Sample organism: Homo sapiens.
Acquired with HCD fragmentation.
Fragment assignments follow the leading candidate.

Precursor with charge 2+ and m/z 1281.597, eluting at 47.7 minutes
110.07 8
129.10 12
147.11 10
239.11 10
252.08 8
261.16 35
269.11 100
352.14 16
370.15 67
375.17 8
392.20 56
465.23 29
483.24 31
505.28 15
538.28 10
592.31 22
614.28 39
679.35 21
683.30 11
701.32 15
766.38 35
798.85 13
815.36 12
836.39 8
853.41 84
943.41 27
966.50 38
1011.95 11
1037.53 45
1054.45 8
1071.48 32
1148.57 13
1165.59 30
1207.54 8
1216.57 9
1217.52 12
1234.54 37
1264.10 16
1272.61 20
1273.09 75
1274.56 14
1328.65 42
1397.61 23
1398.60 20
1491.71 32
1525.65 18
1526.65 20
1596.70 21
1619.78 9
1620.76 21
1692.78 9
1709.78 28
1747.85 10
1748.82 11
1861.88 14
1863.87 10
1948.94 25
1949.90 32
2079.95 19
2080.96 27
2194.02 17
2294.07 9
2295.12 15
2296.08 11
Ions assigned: 147.11 = y1 +K; 261.16 = y2 +N; 392.20 = y3 +M; 505.28 = y4 +I; 592.31 = y5 +S; 679.35 = y6 +S; 766.38 = y7 +S; 853.41 = y8 +S; 966.50 = y9 +L; 1037.53 = y10 +A; 1165.59 = y11 +Q; 1328.65 = y12 +Y; 1491.71 = y13 +Y; 1619.78 = y14 +Q; 1747.85 = y15 +Q; 1861.88 = y16 +N; 2079.95 = y18 +MS; 2294.07 = y20 +TL; 269.11 = b2 +MH; 370.15 = b3 +T; 483.24 = b4 +L; 614.28 = b5 +M; 701.32 = b6 +S; 815.36 = b7 +N; 943.41 = b8 +Q; 1071.48 = b9 +Q; 1234.54 = b10 +Y; 1397.61 = b11 +Y; 1525.65 = b12 +Q; 1596.70 = b13 +A; 798.85 = b13++; 1709.78 = b14 +L; 129.10 = y1-H2O; 375.17 = y3-NH3; 836.39 = y8-NH3; 1148.57 = y11-NH3; 352.14 = b3-H2O; 465.23 = b4-H2O; 683.30 = b6-H2O; 1054.45 = b9-NH3; 1217.52 = b10-NH3; 1692.78 = b14-NH3; 1273.09 = prec-NH3++; 239.11 = int(HT); 110.07 = immonium H; 1526.65 = b12 13C; 2080.96 = y18 13C
Peptide matches:
  MHTLMSNQQYYQALSSSSIMNK | secure
Formula: C108H172N30O36S3; Share of listed intensity explained: 83%; Cleavages seen: 20 of 21; Protein match: Tropomodulin-1 (TMOD1, P28289); Residues: 137-158; Organism: Homo sapiens; Order not shown by the fragments: M1-H2